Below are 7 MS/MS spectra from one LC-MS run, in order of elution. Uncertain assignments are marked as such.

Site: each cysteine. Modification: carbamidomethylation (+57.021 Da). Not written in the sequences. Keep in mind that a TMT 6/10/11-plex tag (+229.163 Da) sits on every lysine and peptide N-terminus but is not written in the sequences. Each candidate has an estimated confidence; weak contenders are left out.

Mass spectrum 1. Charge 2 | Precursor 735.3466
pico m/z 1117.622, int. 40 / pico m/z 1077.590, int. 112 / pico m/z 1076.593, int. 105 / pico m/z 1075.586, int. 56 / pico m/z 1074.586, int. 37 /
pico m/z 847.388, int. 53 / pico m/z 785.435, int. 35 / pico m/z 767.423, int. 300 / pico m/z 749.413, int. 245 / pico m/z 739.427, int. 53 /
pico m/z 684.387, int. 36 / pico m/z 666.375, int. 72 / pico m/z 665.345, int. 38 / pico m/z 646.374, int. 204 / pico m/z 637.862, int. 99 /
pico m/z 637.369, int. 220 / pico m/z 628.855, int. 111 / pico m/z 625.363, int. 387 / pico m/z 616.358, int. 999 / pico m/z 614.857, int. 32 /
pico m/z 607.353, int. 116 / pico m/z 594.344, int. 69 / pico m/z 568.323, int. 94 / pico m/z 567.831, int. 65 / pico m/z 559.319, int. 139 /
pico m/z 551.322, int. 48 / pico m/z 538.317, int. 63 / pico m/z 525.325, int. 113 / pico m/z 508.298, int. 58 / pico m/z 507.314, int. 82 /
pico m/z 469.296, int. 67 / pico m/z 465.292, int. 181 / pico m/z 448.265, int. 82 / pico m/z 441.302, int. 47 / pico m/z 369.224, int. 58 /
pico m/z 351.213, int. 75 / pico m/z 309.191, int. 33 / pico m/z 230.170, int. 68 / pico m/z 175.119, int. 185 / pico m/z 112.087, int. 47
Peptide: unidentified
Neutral mass: 1468.679 Da

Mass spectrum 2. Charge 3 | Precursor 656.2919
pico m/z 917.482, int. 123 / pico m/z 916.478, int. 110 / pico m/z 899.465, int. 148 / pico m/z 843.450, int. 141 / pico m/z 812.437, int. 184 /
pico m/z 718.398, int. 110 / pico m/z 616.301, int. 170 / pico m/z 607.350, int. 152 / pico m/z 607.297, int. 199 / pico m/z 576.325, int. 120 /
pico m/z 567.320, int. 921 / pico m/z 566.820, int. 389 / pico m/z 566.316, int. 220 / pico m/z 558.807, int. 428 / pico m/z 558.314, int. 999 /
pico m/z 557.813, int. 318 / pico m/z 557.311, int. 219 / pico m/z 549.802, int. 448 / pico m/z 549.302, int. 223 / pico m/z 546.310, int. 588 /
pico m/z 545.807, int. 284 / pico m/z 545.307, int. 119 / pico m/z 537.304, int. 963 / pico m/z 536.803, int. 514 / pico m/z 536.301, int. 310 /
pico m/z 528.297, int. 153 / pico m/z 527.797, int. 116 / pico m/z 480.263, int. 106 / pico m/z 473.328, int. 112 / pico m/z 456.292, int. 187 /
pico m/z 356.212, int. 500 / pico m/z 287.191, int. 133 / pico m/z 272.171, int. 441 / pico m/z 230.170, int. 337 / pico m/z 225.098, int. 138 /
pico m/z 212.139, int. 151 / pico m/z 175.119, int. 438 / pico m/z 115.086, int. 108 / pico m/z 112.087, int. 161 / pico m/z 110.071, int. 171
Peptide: none found
Neutral mass: 1965.854 Da

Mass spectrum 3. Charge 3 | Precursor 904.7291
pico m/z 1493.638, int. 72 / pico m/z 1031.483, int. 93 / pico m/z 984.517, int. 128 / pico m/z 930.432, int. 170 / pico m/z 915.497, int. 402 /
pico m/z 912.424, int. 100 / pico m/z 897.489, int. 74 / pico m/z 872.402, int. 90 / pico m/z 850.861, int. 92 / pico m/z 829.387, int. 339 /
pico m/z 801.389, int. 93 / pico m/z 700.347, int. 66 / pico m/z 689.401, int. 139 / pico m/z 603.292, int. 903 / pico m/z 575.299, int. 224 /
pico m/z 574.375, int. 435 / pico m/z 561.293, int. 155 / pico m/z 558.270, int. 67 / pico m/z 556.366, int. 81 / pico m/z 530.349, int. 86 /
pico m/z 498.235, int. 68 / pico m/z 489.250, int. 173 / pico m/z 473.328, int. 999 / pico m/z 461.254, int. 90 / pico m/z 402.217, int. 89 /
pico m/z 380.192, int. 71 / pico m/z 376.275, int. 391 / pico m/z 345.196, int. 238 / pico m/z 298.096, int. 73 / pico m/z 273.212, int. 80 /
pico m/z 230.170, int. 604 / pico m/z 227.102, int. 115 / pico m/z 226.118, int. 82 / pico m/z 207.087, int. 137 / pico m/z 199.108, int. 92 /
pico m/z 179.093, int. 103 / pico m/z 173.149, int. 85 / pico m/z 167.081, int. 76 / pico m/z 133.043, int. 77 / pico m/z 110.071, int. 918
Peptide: no peptide assigned
Neutral mass: 2711.165 Da

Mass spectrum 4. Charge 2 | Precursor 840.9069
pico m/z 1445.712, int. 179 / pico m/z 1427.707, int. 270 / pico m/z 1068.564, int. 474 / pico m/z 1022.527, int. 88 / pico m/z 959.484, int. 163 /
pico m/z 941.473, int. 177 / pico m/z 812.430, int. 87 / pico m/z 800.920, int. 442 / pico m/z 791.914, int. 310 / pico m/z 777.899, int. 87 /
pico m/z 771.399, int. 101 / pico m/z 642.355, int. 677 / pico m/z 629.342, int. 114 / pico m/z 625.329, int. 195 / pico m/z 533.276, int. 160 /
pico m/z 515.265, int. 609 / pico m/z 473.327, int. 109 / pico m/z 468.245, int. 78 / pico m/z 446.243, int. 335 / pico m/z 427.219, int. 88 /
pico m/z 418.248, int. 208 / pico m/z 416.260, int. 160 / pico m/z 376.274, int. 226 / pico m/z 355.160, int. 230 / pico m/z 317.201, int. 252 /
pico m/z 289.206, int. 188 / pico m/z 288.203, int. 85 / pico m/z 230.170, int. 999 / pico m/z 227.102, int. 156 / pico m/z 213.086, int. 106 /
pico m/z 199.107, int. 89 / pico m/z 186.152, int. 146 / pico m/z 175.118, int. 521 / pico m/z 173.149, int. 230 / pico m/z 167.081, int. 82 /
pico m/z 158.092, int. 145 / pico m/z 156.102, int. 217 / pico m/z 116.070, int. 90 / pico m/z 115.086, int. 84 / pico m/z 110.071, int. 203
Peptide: none found
Neutral mass: 1679.799 Da

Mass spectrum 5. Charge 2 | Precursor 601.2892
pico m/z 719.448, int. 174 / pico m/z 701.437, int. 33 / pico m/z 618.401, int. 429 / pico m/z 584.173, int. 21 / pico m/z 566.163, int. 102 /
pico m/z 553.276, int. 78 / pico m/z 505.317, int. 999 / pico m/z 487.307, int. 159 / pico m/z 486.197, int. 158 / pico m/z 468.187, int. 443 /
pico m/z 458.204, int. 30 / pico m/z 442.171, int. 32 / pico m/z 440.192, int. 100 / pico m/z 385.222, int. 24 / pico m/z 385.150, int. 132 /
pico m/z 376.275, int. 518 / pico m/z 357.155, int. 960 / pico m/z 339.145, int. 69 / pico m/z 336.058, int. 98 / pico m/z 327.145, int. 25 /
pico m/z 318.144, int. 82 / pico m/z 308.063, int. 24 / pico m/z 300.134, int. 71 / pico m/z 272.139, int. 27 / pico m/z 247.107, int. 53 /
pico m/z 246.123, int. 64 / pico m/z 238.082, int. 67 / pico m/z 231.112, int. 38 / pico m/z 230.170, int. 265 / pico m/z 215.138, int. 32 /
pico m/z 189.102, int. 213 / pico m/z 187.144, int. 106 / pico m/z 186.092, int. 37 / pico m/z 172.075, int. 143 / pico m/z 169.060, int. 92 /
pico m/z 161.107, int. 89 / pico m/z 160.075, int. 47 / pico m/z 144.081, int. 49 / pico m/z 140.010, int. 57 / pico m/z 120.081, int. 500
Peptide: none found
Neutral mass: 1200.564 Da

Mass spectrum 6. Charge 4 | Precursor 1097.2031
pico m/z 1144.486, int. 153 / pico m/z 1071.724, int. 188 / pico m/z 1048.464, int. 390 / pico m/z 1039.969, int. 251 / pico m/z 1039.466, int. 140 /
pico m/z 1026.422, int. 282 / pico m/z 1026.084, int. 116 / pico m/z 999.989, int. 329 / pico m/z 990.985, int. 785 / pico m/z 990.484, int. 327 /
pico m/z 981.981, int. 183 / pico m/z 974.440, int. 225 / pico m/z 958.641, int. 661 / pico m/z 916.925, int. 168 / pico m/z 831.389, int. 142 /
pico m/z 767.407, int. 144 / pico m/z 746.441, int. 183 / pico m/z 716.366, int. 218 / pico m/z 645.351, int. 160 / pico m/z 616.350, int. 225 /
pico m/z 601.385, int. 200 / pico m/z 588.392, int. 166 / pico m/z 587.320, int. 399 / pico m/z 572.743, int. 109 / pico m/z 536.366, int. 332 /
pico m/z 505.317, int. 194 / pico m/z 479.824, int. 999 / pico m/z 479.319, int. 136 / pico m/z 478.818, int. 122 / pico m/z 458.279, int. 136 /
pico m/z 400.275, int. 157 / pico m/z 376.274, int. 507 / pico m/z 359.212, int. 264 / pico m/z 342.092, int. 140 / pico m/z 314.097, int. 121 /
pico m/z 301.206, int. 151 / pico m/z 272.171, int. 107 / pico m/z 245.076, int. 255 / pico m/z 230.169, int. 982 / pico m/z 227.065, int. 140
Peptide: unknown
Neutral mass: 4384.783 Da

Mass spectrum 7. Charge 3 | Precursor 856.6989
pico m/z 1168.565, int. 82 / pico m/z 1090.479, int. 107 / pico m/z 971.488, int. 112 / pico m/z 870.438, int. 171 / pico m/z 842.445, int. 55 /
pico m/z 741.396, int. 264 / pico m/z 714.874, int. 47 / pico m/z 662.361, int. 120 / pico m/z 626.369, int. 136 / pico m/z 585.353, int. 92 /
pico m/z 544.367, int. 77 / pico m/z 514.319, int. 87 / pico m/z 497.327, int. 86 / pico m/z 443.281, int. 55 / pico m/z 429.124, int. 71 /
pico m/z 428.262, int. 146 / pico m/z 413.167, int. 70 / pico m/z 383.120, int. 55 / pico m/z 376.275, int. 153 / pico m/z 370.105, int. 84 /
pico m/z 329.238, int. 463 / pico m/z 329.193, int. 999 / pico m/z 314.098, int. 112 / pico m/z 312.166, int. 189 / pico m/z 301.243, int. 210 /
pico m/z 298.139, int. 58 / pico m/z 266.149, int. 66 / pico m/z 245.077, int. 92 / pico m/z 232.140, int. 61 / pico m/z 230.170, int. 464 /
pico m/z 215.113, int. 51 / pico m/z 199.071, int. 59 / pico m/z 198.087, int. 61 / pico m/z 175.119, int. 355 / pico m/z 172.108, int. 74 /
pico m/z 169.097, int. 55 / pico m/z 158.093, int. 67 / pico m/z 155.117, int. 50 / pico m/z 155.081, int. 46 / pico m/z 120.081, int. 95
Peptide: no reliable match
Neutral mass: 2567.075 Da

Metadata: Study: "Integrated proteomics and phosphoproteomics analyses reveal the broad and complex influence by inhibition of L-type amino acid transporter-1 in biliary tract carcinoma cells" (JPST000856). Source organism: Homo sapiens. Proteins were proteolysed with trypsin. The instrument in this experiment was Q Exactive.